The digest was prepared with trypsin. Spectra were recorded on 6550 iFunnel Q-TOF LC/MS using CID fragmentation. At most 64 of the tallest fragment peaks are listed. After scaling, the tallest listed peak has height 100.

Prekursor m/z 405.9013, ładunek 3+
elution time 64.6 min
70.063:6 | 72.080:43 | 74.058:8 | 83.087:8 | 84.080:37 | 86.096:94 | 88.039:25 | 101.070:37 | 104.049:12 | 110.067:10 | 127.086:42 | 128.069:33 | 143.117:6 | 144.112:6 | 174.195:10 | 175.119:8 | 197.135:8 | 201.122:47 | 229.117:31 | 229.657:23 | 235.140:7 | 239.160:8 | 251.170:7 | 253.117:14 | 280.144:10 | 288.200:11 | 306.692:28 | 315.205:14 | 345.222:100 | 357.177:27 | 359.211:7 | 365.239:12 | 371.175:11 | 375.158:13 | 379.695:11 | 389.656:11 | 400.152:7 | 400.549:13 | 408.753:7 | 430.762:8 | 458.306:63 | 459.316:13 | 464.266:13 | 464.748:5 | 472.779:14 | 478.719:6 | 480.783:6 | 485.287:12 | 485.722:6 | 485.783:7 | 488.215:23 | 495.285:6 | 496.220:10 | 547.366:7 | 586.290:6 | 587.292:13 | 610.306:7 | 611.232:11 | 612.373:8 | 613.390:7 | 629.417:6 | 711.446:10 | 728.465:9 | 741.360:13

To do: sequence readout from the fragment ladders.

With m/z 405.9013 and charge 3+, the precursor has a neutral mass of 1214.682 Da.

In the y series, reading runs from the C-terminus and begins at water plus a proton (19.018):
y1 175.119: +156.101 = R
y2 288.200: +113.081 = L/I
y3 345.222: +57.022 = G
y4 458.306: +113.084 = L/I
y5 629.417: +171.111 = K(+43.01)
How far from the last y ion to MH+? 586.27 = a gap, left open

The b ions, taken from the N-terminus, build up from a proton (1.007):
b2 229.117: +228.110 = a gap consistent with D + L/I, or E + V, or M + P
b3 357.177: +128.060 = Q
b4 488.215: +131.038 = M
b5 587.292: +99.077 = V

These steps get as far as [228.110]QMVK[Carbamyl]LGLR, leaving the gaps open. Leu and Ile weigh the same, so both are written L.

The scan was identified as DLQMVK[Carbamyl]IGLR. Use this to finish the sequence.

DL weighs 228.111, for the gap of 228.110.
The peptide's calculated mass is 1214.681 Da.

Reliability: probable, 90%
Fragment ions:
m/z 72.080: Imm-V
m/z 86.096: Imm-L/I
m/z 88.039: a1
m/z 101.070: Imm-Q
m/z 175.119: y1
m/z 201.122: a2
m/z 229.117: b2
m/z 229.657: y4^2+
m/z 288.200: y2
m/z 306.692: y5-NH3^2+
m/z 315.205: y5^2+
m/z 345.222: y3
m/z 357.177: b3
m/z 371.175: b6-NH3^2+
m/z 379.695: b6^2+
m/z 458.306: y4
m/z 464.748: b8^2+
m/z 485.783: y8-NH3^2+
m/z 488.215: b4
m/z 587.292: b5
m/z 612.373: y5-NH3
m/z 629.417: y5
m/z 711.446: y6-NH3
m/z 728.465: y6
m/z 741.360: b6-NH3